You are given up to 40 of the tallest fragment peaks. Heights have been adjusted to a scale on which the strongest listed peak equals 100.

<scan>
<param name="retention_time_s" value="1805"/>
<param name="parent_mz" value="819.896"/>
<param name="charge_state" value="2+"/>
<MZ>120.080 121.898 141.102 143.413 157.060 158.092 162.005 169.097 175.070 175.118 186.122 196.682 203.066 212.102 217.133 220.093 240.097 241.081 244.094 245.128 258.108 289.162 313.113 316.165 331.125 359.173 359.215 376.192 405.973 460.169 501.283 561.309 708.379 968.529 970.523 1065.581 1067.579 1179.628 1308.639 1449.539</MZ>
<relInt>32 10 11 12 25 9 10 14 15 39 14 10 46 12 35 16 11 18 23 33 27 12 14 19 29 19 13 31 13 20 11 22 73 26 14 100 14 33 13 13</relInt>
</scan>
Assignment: SDQENPFIFK(cam)SNR
Estimated confidence: high
Close rivals: none in contention
Share of listed intensity explained: 72% | Backbone bonds with an ion: 10 of 12 | Order not fixed by the main ion series: S1-D2, F7-I8
Matched peaks:
| m/z | ion |
|---|---|
| 120.080 | imm. F |
| 158.092 | y1-NH3 |
| 175.070 | a2 |
| 175.118 | y1 |
| 203.066 | b2 |
| 212.102 | NP internal |
| 217.133 | PF-CO internal |
| 240.097 | QE-H2O internal |
| 244.094 | DQ internal |
| 245.128 | PF internal |
| 258.108 | QE internal |
| 289.162 | y2 |
| 313.113 | b3-H2O |
| 331.125 | b3 |
| 359.173 | NPF internal |
| 376.192 | y3 |
| 460.169 | b4 |
| 561.309 | y4 |
| 708.379 | y5 |
| 968.529 | y7 |
| 1065.581 | y8 |
| 1179.628 | y9 |

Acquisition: Proteins were subjected to digestion with trypsin. Method used for fragmentation: HCD.